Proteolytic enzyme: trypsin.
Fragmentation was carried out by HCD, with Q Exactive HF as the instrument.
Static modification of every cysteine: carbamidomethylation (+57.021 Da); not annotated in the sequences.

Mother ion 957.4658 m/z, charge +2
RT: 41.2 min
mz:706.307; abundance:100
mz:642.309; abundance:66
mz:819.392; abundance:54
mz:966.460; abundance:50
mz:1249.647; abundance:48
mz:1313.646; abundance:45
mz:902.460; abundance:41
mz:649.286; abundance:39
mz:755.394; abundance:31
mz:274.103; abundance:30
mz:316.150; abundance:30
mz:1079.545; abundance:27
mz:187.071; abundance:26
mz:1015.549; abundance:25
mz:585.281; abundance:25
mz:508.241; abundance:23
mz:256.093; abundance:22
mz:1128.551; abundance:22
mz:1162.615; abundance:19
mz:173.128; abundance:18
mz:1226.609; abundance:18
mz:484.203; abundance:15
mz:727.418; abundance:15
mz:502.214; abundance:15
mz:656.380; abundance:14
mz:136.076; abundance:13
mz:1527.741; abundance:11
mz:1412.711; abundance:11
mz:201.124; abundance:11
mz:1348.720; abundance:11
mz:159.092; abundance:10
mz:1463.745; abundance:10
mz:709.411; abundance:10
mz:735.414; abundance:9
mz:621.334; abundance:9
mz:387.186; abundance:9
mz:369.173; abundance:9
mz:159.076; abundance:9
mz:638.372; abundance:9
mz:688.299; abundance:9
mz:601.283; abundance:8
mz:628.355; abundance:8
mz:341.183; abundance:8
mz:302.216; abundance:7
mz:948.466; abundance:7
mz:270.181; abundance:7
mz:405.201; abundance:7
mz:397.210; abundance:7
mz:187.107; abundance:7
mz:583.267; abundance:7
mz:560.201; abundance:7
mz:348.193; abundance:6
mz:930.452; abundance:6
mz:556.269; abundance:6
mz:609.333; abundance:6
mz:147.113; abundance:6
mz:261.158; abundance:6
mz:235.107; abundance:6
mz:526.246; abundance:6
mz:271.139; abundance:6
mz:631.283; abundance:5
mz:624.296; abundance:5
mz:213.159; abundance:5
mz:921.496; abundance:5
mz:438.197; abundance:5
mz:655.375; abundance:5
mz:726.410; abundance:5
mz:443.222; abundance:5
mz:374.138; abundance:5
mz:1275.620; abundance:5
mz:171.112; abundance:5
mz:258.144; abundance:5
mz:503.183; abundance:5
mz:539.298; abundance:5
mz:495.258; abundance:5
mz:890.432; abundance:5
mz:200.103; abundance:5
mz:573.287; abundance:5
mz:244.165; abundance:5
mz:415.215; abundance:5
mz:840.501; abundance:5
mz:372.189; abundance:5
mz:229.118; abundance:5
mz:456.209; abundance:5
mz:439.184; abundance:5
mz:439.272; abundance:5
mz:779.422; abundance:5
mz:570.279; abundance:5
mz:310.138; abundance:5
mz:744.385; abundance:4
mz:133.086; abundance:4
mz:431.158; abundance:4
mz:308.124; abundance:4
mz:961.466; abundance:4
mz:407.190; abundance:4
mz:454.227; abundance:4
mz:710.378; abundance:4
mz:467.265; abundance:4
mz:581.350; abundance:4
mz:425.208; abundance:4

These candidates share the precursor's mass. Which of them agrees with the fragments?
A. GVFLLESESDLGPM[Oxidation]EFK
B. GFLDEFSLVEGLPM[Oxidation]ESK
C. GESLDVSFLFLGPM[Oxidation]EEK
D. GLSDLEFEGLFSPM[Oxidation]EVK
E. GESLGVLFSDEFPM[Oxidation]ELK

C

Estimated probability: 99%
Fragment annotation: y(1) 147.113 | a(2) 159.076 | int LG 171.112 | int SL-28 173.128 | b(2) 187.071 | int VS 187.107 | int SL 201.124 | int LD 229.118 | int SF 235.107 | b(3)-18 256.093 | y(2)-18 258.144 | int FL 261.158 | b(3) 274.103 | int SLD 316.150 | int SFL 348.193 | b(4)-18 369.173 | int PM[Oxidation]E 374.138 | b(4) 387.186 | y(3) 405.201 | int GPM[Oxidation]E 431.158 | b(5)-18 484.203 | int SFLF 495.258 | b(5) 502.214 | int PM[Oxidation]EE 503.183 | a(6) 573.287 | b(6)-18 583.267 | b(6) 601.283 | y(6)-64 642.309 | y(5) 649.286 | y(6)-18 688.299 | y(6) 706.307 | y(7)-64 755.394 | y(7) 819.392 | y(8)-64 902.460 | b(9)-18 930.452 | b(9) 948.466 | y(8) 966.460 | y(9)-64 1015.549 | y(9) 1079.545 | y(10)-64 1162.615 | y(10) 1226.609 | y(11)-64 1249.647 | y(11) 1313.646 | y(12)-64 1348.720 | y(12) 1412.711 | y(13)-64 1463.745 | y(13) 1527.741